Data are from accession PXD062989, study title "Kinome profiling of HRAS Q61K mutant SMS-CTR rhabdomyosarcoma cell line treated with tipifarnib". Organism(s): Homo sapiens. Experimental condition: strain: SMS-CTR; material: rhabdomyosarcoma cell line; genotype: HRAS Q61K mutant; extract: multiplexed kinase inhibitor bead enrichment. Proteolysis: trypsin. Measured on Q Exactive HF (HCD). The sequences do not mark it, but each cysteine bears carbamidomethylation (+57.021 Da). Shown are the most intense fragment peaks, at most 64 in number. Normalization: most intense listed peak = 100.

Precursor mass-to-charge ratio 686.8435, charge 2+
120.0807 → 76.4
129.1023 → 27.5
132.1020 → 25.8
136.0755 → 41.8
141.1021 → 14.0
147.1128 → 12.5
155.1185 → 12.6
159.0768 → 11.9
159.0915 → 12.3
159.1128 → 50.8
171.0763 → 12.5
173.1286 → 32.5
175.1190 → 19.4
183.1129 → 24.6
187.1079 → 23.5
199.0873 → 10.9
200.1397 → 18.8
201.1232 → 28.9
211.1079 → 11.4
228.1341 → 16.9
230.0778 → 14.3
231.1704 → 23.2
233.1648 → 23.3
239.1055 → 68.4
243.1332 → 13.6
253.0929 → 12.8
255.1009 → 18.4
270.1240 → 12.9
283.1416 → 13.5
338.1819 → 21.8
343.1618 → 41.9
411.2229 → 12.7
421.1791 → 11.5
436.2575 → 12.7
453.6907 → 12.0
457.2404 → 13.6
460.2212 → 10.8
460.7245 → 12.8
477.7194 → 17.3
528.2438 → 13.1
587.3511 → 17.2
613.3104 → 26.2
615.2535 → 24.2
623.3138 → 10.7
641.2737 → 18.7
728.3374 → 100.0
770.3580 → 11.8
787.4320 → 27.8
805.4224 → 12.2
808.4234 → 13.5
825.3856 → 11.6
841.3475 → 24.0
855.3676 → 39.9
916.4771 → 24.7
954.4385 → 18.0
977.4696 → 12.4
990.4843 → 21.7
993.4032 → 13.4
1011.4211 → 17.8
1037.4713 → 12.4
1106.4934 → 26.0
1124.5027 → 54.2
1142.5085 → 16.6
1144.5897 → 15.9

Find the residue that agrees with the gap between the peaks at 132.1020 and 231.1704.
The separation is 99.0684, consistent with valine (V) at residue mass 99.0684.

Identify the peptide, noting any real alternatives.
LSFQHDPETSVL
How sure: 99%
Competing matches: none

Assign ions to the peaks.
| m/z | ion |
|---|---|
| 728.3374 | b6 |
| 120.0807 | imm(F) |
| 1124.5027 | b10-H2O |
| 173.1286 | a2 |
| 201.1232 | b2 |
| 613.3104 | b5 |
| 132.1020 | y1 |
| 183.1129 | b2-H2O |
| 231.1704 | y2 |
| 954.4385 | b8 |
| 477.7194 | b8^2+ |
| 1142.5085 | b10 |
| 528.2438 | b9^2+ |
| 1037.4713 | b9-H2O |
| 825.3856 | b7 |

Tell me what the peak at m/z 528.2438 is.
That's b9^2+ at m/z 528.2438, in other words the first 9 residues (LSFQHDPET), charge 2+.